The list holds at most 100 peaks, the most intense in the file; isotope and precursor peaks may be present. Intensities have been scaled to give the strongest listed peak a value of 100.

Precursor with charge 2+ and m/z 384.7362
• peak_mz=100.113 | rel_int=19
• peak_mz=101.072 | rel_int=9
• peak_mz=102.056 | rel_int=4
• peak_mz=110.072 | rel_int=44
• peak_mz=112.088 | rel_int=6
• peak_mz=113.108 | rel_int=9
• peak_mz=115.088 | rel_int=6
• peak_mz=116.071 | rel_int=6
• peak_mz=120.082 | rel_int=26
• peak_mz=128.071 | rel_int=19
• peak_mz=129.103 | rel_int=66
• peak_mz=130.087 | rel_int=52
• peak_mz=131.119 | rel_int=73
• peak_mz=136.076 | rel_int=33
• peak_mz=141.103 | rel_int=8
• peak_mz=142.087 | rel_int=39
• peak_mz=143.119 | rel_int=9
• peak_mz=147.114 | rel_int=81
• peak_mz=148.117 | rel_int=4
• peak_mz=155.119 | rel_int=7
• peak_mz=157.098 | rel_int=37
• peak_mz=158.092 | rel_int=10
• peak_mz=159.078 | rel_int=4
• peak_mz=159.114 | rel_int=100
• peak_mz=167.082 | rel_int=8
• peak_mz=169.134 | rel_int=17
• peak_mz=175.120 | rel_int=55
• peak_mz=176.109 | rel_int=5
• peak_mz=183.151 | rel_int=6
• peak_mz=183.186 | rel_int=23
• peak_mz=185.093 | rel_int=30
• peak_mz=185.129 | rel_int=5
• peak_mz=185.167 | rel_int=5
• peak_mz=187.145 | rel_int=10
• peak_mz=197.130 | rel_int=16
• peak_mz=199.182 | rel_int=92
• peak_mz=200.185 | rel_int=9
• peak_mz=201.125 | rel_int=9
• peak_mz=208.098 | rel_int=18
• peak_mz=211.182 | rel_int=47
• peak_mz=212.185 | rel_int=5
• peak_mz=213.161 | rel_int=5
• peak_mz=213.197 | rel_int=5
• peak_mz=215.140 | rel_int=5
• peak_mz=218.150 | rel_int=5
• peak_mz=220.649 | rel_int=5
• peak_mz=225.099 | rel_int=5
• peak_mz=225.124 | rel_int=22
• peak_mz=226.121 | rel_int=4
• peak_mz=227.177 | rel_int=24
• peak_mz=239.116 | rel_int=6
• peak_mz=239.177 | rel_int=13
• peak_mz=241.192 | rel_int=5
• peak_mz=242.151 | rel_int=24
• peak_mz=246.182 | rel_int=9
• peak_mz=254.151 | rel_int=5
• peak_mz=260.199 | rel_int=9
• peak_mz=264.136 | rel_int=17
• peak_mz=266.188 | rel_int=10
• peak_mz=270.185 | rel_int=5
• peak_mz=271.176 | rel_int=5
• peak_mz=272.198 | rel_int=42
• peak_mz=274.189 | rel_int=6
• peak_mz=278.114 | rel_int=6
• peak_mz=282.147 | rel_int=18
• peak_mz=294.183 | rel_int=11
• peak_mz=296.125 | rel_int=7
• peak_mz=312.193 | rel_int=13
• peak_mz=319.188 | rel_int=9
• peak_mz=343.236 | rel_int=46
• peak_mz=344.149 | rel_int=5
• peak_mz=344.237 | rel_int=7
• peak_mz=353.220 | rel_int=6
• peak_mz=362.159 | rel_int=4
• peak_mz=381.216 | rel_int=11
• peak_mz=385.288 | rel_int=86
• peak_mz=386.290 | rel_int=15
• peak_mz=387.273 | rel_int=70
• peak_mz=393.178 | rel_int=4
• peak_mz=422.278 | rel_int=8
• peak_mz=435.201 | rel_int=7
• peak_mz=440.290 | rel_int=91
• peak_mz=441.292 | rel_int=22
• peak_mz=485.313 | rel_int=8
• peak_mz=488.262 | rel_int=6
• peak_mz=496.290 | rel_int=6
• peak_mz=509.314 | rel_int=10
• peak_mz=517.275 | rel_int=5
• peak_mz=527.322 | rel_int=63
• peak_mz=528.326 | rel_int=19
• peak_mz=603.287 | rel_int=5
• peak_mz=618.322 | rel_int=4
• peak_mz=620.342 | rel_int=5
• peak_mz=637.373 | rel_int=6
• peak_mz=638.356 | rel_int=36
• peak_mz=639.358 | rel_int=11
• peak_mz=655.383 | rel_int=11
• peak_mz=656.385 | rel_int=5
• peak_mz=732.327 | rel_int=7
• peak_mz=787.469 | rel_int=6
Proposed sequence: LQSPPVK
Conf.: secure
Chemical formula: C35H61N9O10; Precursor mass error: +4.8 ppm; Share of listed intensity explained: 35%; Backbone bonds with an ion: 6 of 6; Protein: Copper transport protein CTR1 (CTR1, Q59NP1); Residues: 138-144; Species: Candida albicans; Measured neutral mass: 767.458 Da; Specificity: one end was not made by the enzyme
Annotation: 101.072 = Imm-Q; 129.103 = y1-H2O; 130.087 = y1-NH3; 147.114 = y1; 148.117 = y1 isotope; 220.649 = y4 2+; 225.124 = b2-NH3; 242.151 = b2; 246.182 = y2; 264.136 = int SPP-H2O; 282.147 = int SPP; 294.183 = int PPV; 319.188 = y6-H2O 2+; 343.236 = y3; 344.237 = y3 isotope; 381.216 = int SPPV; 422.278 = y4-H2O; 440.290 = y4; 441.292 = y4 isotope; 509.314 = y5-H2O; 527.322 = y5; 528.326 = y5 isotope; 637.373 = y6-H2O; 638.356 = y6-NH3; 639.358 = y6-NH3 isotope; 655.383 = y6; 656.385 = y6 isotope

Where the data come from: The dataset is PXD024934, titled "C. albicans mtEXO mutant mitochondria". The material is from Candida albicans. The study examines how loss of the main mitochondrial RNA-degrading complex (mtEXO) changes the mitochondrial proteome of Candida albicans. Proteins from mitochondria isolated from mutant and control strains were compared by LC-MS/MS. Sample conditions: material: isolated mitochondria; extract: FASP trypsin digest. Proteolysis was carried out with trypsin. Fragmentation by HCD; spectra measured on LTQ Orbitrap Elite.